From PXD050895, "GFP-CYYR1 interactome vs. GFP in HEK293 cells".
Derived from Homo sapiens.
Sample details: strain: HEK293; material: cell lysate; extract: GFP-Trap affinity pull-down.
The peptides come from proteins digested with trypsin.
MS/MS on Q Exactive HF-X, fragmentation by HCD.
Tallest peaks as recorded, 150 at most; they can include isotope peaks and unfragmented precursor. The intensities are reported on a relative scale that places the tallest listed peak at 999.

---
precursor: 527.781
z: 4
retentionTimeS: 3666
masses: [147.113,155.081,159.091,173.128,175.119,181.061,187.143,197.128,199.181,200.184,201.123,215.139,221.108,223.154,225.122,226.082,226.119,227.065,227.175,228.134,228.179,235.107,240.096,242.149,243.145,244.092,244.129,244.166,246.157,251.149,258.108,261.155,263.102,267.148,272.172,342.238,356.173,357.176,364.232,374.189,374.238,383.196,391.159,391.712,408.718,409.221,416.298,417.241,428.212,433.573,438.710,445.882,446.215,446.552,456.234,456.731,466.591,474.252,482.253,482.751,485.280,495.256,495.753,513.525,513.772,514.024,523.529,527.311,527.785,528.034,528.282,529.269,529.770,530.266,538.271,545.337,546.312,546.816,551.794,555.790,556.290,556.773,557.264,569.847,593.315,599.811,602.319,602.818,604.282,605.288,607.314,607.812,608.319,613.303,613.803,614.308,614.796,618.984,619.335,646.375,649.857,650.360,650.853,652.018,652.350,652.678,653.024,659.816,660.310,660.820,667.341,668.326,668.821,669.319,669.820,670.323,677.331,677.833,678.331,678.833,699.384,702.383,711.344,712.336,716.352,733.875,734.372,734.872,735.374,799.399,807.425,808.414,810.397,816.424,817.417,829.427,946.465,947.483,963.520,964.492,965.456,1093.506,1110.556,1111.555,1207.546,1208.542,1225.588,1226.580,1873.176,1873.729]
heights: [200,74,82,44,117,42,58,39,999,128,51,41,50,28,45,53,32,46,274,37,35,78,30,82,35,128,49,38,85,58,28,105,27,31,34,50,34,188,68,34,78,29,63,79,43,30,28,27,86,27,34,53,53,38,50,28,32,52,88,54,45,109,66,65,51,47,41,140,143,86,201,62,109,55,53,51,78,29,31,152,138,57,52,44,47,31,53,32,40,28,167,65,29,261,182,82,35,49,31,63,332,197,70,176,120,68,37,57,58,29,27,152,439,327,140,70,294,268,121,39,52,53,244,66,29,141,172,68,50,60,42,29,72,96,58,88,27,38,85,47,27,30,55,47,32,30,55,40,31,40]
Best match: GPVREGDVLT(-18.01)LLESEREAR
Assignment confidence: 0.85
Other contenders: none found
Modifications: dehydration on T10
Share of listed intensity explained: 20%
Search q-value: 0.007
From protein: Small ribosomal subunit protein eS28 (RPS28, P62857)
Protein's organism: Homo sapiens
Neutral mass: 2107.095 Da
Order not fixed by the main ion series: R4-D7, S14-E17
Identified fragments: b2 = 155.08; y1 = 175.12; y2 = 246.16; b7++ = 356.17; y6++ = 374.19; y11+++ = 433.57; y7++ = 438.71; y12+++ = 466.59; y8++ = 495.26; y8++ 13C = 495.75; y18++++ = 513.53; y18++++ 13C = 513.77; y18++++ 13C2 = 514.02; p-NH3++++ = 523.53; p++++ = 527.79; p++++ 13C = 528.03; p++++ 13C2 = 528.28; y9++ = 551.79; y10++ = 593.32; y16+++ = 618.98; y11++ = 649.86; y11++ 13C = 650.36; y17+++ = 652.02; y17+++ 13C = 652.35; y12++ = 699.38; b7 = 711.34; b8 = 810.40